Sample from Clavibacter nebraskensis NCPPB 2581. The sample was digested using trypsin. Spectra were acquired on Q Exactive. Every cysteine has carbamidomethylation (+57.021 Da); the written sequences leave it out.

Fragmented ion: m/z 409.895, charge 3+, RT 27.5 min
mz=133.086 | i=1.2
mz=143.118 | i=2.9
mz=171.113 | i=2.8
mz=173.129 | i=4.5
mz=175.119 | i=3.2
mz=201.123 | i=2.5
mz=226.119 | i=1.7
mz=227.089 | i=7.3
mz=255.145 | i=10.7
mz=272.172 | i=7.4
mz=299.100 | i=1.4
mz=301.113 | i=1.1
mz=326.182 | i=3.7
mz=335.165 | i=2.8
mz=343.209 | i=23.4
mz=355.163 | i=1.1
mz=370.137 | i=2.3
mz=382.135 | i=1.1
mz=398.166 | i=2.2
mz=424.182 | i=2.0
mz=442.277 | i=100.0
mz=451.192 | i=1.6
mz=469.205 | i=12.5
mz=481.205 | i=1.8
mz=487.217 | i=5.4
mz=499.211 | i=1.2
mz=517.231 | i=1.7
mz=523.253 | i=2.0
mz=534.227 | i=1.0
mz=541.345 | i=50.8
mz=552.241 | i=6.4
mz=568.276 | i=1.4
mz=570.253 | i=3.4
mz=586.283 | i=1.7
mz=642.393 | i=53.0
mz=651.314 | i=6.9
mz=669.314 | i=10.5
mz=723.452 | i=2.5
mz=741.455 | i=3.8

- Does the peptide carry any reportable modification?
  No.

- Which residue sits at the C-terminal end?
  R (arginine).

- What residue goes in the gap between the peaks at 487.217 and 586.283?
  A difference of 99.066 is observed; it matches valine (V), residue mass 99.068.

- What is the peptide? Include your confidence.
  {"VAGDGSVTVVAPR": "near certain, 99%"}

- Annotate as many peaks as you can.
  442.28 [y4], 642.39 [y6], 541.35 [y5], 343.21 [y3], 469.21 [b6-H2O], 255.15 [y2-NH3], 669.31 [b8-H2O], 272.17 [y2], 487.22 [b6], 173.13 [internal-VT-CO], 741.46 [y7], 326.18 [y3-NH3], 175.12 [y1], 143.12 [a2], 171.11 [b2], 201.12 [internal-VT], 723.45 [y7-H2O], 586.28 [b7], 568.28 [b7-H2O], 301.11 [internal-AGDG]

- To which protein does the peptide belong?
  Conserved secreted protein (CMN_00466, A0AAI8ZGD3), residues 95 to 107.

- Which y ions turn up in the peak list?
  y1, y2, y3, y4, y5, y6 and y7.

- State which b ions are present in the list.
  b2, b6 and b7.

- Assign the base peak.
  What appears at m/z 442.277 is y4, namely the last 4 residues (VAPR), charge 1+.